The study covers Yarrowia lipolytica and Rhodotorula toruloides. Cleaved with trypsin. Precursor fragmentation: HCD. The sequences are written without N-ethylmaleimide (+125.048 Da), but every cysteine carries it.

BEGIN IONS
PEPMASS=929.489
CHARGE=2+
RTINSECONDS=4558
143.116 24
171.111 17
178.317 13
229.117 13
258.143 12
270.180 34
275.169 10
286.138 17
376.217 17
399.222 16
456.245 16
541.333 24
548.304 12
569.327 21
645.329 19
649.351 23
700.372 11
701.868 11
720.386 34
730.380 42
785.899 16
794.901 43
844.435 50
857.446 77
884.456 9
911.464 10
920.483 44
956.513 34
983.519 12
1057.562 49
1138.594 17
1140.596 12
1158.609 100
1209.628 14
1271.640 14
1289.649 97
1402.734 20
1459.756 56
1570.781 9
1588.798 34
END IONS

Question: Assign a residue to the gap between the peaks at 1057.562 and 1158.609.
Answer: Measured gap 101.047 versus residue mass 101.048: a match to threonine (T).

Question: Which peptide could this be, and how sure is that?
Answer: GIVEGLMTTVHATTATQK
Assignment confidence: very high

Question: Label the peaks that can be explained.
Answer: y2 = 275.169, y3 = 376.217, y5 = 548.304, y6 = 649.351, y7 = 720.386, y8 = 857.446, y9 = 956.513, y10 = 1057.562, y11 = 1158.609, y12 = 1289.649, y12^2 = 645.329, y13 = 1402.734, y13^2 = 701.868, y14 = 1459.756, y14^2 = 730.380, y15 = 1588.798, y15^2 = 794.901, y16^2 = 844.435, b2 = 171.111, b3 = 270.180, b4 = 399.222, b5 = 456.245, b6 = 569.327, b7 = 700.372, b11 = 1138.594, b12 = 1209.628, y2-NH3 = 258.143, y11-H2O = 1140.596, y12-H2O = 1271.640, y15-H2O = 1570.781, y15-H2O^2 = 785.899, b9-H2O = 884.456, b10-H2O = 983.519, a2 = 143.116, a6 = 541.333, precursor-H2O^2 = 920.483, internal VE = 229.117, internal VEG = 286.138

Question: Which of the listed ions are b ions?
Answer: b2, b3, b4, b5, b6, b7, b11 and b12.